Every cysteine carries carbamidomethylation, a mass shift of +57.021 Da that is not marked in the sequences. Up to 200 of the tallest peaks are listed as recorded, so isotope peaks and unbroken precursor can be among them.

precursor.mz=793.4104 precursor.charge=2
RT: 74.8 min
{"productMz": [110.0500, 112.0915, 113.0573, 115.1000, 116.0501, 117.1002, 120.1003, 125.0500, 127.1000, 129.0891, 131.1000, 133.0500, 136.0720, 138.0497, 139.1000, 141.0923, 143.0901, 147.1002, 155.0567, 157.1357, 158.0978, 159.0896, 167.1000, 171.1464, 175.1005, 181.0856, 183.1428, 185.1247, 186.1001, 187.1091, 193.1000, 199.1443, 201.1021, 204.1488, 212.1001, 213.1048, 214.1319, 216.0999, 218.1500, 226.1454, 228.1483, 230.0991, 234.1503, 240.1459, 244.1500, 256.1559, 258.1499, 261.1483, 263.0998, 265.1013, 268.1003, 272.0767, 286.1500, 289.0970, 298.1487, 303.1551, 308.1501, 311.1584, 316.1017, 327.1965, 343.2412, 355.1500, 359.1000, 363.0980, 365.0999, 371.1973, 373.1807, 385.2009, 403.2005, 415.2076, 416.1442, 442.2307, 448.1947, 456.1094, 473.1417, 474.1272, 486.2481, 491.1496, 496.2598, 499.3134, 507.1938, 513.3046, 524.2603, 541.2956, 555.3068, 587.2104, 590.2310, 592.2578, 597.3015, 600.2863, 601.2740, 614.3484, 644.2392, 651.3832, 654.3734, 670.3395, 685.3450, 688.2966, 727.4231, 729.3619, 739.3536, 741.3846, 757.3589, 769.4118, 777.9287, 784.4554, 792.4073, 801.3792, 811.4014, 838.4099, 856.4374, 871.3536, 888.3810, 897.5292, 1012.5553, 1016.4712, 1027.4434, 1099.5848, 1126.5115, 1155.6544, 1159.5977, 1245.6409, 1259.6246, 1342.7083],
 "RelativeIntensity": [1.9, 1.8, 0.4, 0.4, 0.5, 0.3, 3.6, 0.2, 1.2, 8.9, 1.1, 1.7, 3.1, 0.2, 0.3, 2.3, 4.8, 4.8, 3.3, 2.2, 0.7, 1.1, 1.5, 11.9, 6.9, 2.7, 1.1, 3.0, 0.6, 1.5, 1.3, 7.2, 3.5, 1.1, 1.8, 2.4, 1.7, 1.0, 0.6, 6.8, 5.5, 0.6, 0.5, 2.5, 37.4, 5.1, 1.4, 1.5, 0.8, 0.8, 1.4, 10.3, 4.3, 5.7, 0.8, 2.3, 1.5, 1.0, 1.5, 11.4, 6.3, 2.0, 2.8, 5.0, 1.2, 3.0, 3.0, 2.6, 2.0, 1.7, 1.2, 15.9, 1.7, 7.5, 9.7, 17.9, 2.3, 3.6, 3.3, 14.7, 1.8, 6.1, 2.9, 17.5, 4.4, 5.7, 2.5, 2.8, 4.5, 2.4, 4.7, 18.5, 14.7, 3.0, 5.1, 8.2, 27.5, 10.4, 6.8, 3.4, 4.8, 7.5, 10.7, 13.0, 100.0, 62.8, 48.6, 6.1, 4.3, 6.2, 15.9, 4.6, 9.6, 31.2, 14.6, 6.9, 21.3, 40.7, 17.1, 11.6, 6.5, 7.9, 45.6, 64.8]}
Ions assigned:
ion	m/z
a2	171.15
b2	199.14
b3	327.20
internal-QCSD	491.15
y4	499.31
y10-H2O²⁺	541.30
y5	614.35
y12-H2O²⁺	685.35
y6	727.42
y7	784.46
y8	897.53
y9	1012.56
y10	1099.58
y11	1259.62
Peptide: VVQCSDLGLDKVPK(fo)
Estimated probability: 0.80
Alternatives: VVQCSDLGLDK(fo)VPK - 0.05
These differ only in where the modification sits.
Protein's organism: Homo sapiens

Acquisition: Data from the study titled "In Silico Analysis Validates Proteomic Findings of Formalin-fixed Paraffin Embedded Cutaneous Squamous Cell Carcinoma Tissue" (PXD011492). The sample comes from Homo sapiens. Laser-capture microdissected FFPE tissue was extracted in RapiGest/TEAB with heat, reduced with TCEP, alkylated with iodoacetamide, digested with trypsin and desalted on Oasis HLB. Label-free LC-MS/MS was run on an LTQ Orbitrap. Experimental condition: material: skin tissue, formalin-fixed paraffin-embedded, laser-capture microdissected; clinical group: cutaneous squamous cell carcinoma tumor. Enzyme used for proteolysis: trypsin. Spectrometer: LTQ Orbitrap.